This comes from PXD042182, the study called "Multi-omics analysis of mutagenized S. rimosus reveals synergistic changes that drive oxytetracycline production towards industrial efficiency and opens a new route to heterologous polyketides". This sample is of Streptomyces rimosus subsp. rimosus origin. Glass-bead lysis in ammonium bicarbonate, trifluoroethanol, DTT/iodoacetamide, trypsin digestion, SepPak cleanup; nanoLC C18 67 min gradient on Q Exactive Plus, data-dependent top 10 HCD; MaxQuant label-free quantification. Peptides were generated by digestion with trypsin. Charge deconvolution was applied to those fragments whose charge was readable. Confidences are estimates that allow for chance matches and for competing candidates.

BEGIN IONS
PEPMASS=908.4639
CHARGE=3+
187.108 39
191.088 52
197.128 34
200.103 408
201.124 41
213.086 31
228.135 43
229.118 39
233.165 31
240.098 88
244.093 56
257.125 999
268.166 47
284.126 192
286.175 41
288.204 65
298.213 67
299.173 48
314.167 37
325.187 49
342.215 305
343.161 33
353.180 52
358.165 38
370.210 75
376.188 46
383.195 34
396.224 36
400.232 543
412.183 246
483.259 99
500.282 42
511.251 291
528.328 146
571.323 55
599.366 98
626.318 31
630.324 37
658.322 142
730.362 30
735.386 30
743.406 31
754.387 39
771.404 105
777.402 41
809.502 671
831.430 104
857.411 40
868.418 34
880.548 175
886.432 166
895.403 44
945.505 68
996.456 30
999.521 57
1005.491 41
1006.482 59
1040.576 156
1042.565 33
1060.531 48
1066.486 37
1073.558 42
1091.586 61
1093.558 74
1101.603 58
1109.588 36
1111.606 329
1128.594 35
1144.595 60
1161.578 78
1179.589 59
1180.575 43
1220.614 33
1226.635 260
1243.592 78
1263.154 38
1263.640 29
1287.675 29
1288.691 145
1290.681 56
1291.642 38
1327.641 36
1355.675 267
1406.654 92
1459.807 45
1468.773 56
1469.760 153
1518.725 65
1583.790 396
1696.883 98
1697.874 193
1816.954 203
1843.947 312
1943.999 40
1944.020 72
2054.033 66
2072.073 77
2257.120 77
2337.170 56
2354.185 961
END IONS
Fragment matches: b3+ (257.13) | y22+ (2354.19) | y8+ (809.50) | y4+ (400.23) | b2+ (200.10) | y15+ (1583.79) | y11+ (1111.61) | y17+ (1843.95) | a4+ (342.22) | internal-PADQV (511.25) | y13+ (1355.68) | y12+ (1226.64) | internal-PADQ (412.18) | y16+ 13C (1697.87) | internal-PAD (284.13) | y9+ (880.55) | y10+ (1040.58) | y5+ (528.33) | internal-PADQVF (658.32) | y6+ (599.37) | y16+ (1696.88) | b3-NH3+ (240.10) | y21+ (2257.12) | b4+ (370.21) | y20++ (1093.56) | y19-NH3+ (2054.03) | internal-DQ (244.09) | y14+ (1468.77) | y22-NH3+ (2337.17) | b4-NH3+ (353.18) | internal-QGL (299.17) | internal-GLP (268.17) | internal-FLD (376.19) | internal-QV (228.14) | internal-LD-CO (201.12) | internal-LD (229.12) | internal-DLE (358.17) | internal-QGLP (396.22) | internal-DQV (343.16)
Peptide call: AQGLPADQVFLDLEDAC(cam)APLAKPGAR, 0.99
Modifications: carbamidomethylation on C17 | Molecular formula: C119H191N33O38S | Calculated mass: 2722.3749 Da | Intensity explained: 70% | Backbone bonds with an ion: 18 of 25 | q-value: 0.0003 | Taxon: Streptomyces rimosus | Precursor neutral mass: 2722.370 Da | Order not fixed by the main ion series: A1-Q2, D7-V9, P19-L20, P23-R26